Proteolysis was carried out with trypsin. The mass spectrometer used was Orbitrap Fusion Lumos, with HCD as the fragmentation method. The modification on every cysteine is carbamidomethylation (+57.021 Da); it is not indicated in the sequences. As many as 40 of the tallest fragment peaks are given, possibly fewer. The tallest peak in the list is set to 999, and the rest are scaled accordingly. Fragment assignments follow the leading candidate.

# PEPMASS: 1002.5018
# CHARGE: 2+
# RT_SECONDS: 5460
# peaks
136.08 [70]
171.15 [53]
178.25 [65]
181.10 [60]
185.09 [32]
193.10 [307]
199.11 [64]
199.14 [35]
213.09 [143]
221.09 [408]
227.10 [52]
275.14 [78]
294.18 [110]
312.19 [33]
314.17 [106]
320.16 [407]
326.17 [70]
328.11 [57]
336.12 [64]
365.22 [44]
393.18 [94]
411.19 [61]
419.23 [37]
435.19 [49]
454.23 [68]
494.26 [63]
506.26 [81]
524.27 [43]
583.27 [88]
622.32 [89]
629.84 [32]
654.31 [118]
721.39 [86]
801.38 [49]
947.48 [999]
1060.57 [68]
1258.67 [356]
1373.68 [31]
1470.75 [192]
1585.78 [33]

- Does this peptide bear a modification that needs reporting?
  The answer is no.

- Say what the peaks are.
  294.18 y2, 365.22 y3, 494.26 y4, 622.32 y5, 721.39 y6, 947.48 y8, 1060.57 y9, 1258.67 y11, 629.84 y11++, 1373.68 y12, 1470.75 y13, 1585.78 y14, 221.09 b2, 320.16 b3, 419.23 b4, 193.10 a2, 171.15 int VV-CO, 181.10 int PT-H2O, 185.09 int DP-CO, 199.11 int PT, 199.14 int VV, 213.09 int DP, 227.10 int PE, 312.19 int PTI, 314.17 int VVD, 326.17 int PEV, 328.11 int DPD, 411.19 int PDPT, 454.23 int PEVQ, 524.27 int PDPTI, 583.27 int PEVQE, 654.31 int PEVQEA, 136.08 imm. Y

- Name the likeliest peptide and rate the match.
  GYVVDPDPTIPEVQEAFK
Probability correct: 99%
Also possible: none

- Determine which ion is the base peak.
  Assignment for m/z 947.48: y8, i.e. the last 8 residues (PEVQEAFK), charge 1+.

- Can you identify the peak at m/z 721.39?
  Ion: y6. m/z: 721.39. Corresponds to the last 6 residues (VQEAFK), charge 1+.

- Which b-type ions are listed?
  b2, b3 and b4.

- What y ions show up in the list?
  y2, y3, y4, y5, y6, y8, y9, y11, y12, y13 and y14.